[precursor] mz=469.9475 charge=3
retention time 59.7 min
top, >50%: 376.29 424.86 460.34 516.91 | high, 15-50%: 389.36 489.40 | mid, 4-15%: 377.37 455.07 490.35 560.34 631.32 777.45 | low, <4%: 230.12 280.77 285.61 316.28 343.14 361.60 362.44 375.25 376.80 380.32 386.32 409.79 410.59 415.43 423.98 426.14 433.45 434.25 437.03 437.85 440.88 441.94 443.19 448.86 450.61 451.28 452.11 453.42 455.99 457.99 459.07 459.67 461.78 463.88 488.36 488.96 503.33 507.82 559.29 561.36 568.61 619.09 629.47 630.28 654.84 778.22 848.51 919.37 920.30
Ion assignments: [(376.29, "y1"), (389.36, "b5 2+"), (424.86, "b6 2+"), (460.34, "b7 2+"), (489.40, "y2"), (490.35, "y2 M+1"), (516.91, "b8 2+"), (560.34, "y3"), (561.36, "y3 M+1"), (631.32, "y4"), (777.45, "b5"), (919.37, "b7"), (920.30, "b7 M+1")]
Sequence: (tmt)-TIDAM(ox)AALK(tmt), probability 99%
Mods: a TMT 6/10/11-plex tag on the N-terminus, oxidation on M5 and a TMT 6/10/11-plex tag on K9; Explained intensity: 80%; Bond coverage: 4 of 8; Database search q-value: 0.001; Protein match: ATP synthase subunit b, organellar chromatophore (atpF, B1X3Y4)

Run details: The sample under study is from Paulinella chromatophora. Sample conditions: material: cells; channels: 10 differential centrifugation fractions plus whole cell lysate. The sample was digested using trypsin. The measurements used Orbitrap Fusion Lumos as the mass spectrometer and CID for fragmentation. Low-resolution MS/MS; allow 0.5 m/z on fragment masses.